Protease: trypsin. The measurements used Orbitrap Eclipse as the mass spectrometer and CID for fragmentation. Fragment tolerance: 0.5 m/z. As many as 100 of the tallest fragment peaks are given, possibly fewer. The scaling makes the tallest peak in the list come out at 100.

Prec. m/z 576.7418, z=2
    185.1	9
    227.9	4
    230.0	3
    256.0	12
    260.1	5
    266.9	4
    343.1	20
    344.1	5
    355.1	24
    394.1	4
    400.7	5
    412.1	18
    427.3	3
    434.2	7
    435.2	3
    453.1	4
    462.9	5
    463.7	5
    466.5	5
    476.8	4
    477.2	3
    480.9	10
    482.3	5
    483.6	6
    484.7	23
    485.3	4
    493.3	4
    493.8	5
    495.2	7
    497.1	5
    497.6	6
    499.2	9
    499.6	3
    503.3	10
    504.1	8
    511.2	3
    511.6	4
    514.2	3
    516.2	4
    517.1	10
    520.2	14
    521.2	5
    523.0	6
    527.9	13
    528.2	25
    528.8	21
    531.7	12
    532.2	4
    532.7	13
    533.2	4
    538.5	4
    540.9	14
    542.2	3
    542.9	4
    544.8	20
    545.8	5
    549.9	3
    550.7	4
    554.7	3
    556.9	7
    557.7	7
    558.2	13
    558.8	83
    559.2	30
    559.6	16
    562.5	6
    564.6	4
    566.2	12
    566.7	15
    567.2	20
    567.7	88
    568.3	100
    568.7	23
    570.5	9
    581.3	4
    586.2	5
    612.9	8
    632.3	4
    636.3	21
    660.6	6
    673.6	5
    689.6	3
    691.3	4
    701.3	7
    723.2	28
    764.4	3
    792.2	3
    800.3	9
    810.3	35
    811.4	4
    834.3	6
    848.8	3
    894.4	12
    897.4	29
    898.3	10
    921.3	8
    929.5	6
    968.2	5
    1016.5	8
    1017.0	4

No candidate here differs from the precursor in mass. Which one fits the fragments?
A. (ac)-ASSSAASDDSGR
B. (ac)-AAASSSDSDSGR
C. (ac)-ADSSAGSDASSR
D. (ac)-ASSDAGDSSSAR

Candidate B: (ac)-AAASSSDSDSGR. In terms of matched b and y ions, the counts are 7 for A, 16 for B, 3 for C and 3 for D.

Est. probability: 99%
Marked peaks: precursor-H2O++ (567.7); y8 (810.3); y9 (897.4); y7 (723.2); y10++ (484.7); y6 (636.3); b4 (343.1); b5-H2O (412.1); y11++ (520.2); b3 (256.0); y5-H2O (503.3); y9 isotope (898.3); b6 (517.1); b2 (185.1); b6-H2O (499.2); b10 (921.3); y4 (434.2); b8-H2O (701.3); b9 (834.3); y5 (521.2); a8 (691.3); y8 isotope (811.4); b7 (632.3)